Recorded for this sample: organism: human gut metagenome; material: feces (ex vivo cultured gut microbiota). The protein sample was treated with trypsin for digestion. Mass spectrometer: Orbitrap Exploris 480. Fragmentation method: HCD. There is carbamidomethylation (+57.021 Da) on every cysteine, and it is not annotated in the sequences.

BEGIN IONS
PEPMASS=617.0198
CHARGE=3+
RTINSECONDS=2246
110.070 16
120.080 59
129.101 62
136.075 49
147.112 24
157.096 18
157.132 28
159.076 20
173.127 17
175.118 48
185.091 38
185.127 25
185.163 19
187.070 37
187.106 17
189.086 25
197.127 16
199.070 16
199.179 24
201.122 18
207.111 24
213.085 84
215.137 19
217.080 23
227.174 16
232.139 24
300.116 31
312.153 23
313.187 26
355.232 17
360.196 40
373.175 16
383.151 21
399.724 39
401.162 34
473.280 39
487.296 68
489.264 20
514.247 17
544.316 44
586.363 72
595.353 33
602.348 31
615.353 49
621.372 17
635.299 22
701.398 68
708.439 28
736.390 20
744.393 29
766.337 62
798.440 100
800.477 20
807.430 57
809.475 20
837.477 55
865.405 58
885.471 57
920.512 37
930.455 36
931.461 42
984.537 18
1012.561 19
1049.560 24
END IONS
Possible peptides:
#1 LREPVLEPDVVLVQDK, 0.90
Modifications: none | Calculated monoisotopic mass: 1848.0357 Da | Backbone bonds with an ion: 7 of 15 | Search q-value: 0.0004 | Observed mass: 1848.038 Da | Order taken from the database: L1-V5, P8-D9, V13-D15
Assigned peaks:
m/z 147.112: y1
m/z 489.264: y4
m/z 602.348: y5
m/z 800.477: y7
m/z 1012.561: y9
m/z 595.353: b5
m/z 708.439: b6
m/z 837.477: b7
m/z 1049.560: b9
m/z 129.101: y1-H2O
Likely also present: KYDDLMVVSPDVGGVVR (3+, m/z 616.99): y1 175.118, y5 487.296, y6 586.363, b5 635.299, b6 766.337, y8 798.440, b7 865.405, y9 885.471, y10 984.537